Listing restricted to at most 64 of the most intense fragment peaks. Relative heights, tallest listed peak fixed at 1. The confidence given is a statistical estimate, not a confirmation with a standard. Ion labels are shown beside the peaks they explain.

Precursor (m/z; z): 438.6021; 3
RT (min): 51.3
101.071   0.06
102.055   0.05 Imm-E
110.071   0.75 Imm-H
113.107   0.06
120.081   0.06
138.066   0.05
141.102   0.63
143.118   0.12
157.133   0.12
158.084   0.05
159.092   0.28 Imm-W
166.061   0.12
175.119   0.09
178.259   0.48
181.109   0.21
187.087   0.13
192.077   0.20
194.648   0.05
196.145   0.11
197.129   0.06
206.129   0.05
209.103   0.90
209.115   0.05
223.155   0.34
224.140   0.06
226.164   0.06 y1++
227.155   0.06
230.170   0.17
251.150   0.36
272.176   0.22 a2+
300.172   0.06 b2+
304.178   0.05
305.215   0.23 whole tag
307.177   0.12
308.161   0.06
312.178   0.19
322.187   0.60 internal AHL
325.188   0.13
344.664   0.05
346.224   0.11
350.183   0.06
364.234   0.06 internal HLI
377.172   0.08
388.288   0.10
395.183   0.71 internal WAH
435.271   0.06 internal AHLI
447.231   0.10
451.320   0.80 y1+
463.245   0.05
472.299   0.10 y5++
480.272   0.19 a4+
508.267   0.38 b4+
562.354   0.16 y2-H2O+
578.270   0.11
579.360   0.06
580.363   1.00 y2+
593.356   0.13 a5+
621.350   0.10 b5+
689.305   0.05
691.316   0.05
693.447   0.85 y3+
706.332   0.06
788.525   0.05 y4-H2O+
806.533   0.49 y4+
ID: LWAHLIEK(+304.21)
P(correct): 99%
Lower-ranked matches: n/a
Modifications: a TMTpro tag on K8; Calculated mass: 1312.7828 Da; Precursor mass error: +1.3 ppm; Bonds covered: 6 of 7; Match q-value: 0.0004; Protein's organism: Mus musculus; Precursor neutral mass: 1312.784 Da

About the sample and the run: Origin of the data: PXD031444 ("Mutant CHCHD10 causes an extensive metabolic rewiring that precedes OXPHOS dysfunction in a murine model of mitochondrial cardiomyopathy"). Sample organism: Mus musculus. Conditions of this sample: material: heart. Proteolysis was carried out with trypsin. MS instrument: Orbitrap Fusion Lumos | fragmentation: HCD.